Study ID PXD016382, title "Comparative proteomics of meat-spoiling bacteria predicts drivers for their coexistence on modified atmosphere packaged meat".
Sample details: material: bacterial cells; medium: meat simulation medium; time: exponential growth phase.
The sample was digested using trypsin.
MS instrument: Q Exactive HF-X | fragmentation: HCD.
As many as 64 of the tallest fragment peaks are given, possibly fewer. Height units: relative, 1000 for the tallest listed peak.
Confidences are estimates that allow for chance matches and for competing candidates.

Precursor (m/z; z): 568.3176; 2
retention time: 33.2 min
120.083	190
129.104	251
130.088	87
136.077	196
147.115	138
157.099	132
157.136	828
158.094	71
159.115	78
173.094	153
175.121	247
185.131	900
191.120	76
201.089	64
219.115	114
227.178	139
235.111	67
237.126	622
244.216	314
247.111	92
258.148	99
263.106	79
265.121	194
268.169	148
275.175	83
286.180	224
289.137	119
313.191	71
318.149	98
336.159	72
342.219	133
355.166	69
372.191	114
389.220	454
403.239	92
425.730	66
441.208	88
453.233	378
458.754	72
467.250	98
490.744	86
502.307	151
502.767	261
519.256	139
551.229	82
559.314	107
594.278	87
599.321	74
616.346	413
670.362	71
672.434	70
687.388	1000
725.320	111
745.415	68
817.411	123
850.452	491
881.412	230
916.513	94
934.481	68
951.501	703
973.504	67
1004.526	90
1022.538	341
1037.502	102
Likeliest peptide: IATYANINQK
Confidence: 99%
Modifications: none | Precursor mass error: +15.2 ppm | Explained intensity: 70% | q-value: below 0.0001 | Neutral mass: 1134.621 Da | Order taken from the database: none
Fragment assignments: {"y1": 147.115, "y2": 275.175, "y3": 389.220, "y4": 502.307, "y5": 616.346, "y6": 687.388, "y7": 850.452, "y7^2+": 425.730, "y8": 951.501, "y9": 1022.538, "b2": 185.131, "b3": 286.180, "y1-H2O": 129.104, "y1-NH3": 130.088, "y2-NH3": 258.148, "y3-NH3": 372.191, "y5-NH3": 599.321, "y6-NH3": 670.362, "y8-NH3": 934.481, "y8-H2O^2+": 467.250, "y9-H2O": 1004.526, "y9-H2O^2+": 502.767, "b3-H2O": 268.169, "a2": 157.136, "prec-H2O^2+": 559.314, "int. AT": 173.094, "int. YA": 235.111, "int. TY-CO": 237.126, "int. TY-H2O": 247.111, "int. TY": 265.121, "int. ATY-H2O": 318.149, "int. ATY": 336.159, "Imm-Y": 136.077}
Likely interfering peptide: VGVGVMHYM[Oxidation]K/2 at m/z 568.79, with b2 157.099, b4 313.191, y4 594.278, y5 725.320, y7 881.412, y9 1037.502